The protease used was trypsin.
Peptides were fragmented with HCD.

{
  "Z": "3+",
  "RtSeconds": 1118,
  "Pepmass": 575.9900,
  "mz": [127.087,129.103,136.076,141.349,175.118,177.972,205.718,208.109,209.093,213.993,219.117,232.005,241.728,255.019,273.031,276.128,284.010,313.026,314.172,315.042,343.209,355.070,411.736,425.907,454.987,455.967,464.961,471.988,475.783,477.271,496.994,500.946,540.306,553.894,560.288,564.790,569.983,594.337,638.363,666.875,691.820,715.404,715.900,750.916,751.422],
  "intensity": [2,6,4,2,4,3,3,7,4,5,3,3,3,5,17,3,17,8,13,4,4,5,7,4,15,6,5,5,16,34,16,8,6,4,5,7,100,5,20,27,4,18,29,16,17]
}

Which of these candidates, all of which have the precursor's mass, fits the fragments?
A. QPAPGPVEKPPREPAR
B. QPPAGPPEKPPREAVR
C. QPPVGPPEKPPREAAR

Candidate A, QPAPGPVEKPPREPAR.

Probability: 90%
Fragment matches: 175.118 y1, 208.109 b2-H2O, 209.093 b2-NH3, 343.209 y3, 411.736 y7++, 475.783 y8++, 477.271 y13+++, 500.946 y14+++, 540.306 y9++, 569.983 parent-H2O+++, 638.363 y11++, 666.875 y12++, 715.404 y13++, 715.900 y13++ isotope, 750.916 y14++, 751.422 y14++ isotope